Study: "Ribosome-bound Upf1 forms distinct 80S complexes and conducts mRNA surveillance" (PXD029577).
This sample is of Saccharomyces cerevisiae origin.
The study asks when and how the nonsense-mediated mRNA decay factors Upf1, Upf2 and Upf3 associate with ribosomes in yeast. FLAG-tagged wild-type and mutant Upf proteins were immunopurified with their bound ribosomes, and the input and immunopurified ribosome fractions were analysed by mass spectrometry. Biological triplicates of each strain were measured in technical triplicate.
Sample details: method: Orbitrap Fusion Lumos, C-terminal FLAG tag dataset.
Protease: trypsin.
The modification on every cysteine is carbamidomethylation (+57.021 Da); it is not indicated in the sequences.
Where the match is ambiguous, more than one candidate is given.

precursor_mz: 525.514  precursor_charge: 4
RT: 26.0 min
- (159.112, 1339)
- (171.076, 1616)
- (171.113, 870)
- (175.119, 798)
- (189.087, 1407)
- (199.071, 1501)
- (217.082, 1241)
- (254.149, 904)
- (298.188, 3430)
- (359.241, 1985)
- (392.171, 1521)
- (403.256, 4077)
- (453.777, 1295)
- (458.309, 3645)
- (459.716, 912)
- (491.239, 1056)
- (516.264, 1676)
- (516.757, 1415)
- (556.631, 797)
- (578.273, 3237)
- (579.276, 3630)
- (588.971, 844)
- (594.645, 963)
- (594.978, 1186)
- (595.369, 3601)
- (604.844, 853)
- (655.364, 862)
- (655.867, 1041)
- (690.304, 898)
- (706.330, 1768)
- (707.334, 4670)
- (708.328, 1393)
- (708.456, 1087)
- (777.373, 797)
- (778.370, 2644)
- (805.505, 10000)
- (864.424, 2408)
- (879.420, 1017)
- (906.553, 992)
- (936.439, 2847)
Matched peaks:
y1	175.119
y3	359.241
y4	458.309
y5	595.369
y5++	298.188
y6	708.456
y7	805.505
y7++	403.256
y8	906.553
y8++	453.777
y11++	604.844
y12++	655.364
y16+++	594.645
b2	217.082
b2-H2O	199.071
a2	189.087
y16+++ iso1	594.978
y12++ iso1	655.867
Matches:
  ESTDDNKTSNTTPLHVLAR | 99%
Formula: C86H143N27O34
Calculated monoisotopic mass: 2098.0291 Da
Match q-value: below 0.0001
Organism: Saccharomyces cerevisiae
Precursor neutral mass: 2098.027 Da
Stretches of unproven order: E1-S2, D4-K7, S9-T11, L17-A18